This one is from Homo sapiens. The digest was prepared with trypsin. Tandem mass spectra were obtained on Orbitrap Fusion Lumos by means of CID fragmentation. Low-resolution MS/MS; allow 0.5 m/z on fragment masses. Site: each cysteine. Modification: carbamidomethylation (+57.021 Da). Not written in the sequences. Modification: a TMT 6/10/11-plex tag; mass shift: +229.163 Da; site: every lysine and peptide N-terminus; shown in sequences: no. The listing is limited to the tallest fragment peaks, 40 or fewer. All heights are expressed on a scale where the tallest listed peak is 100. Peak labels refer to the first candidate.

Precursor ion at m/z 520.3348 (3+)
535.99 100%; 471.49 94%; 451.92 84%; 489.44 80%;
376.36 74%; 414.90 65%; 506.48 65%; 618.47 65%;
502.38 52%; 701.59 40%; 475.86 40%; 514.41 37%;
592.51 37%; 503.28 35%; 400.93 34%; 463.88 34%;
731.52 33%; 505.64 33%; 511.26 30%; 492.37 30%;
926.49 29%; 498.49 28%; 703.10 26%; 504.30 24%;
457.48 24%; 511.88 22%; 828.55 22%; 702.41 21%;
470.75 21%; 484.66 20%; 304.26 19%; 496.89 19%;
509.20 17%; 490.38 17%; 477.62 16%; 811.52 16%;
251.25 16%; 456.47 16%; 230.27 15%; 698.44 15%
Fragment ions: 251.25 (b3++), 376.36 (y1), 414.90 (b6++), 471.49 (b7++ or y2-H2O), 489.44 (y2), 490.38 (y2 isotope), 492.37 (y6-H2O++), 514.41 (precursor-H2O+++), 535.99 (b8++), 592.51 (b9++), 618.47 (y3), 731.52 (y4), 828.55 (b6)
Candidates:
#1 TGLGR[Deamidated]IIELK: 15%
#2 TGLGR[Deamidated]LIELK: 15%
The sequence fits with Ile and with Leu.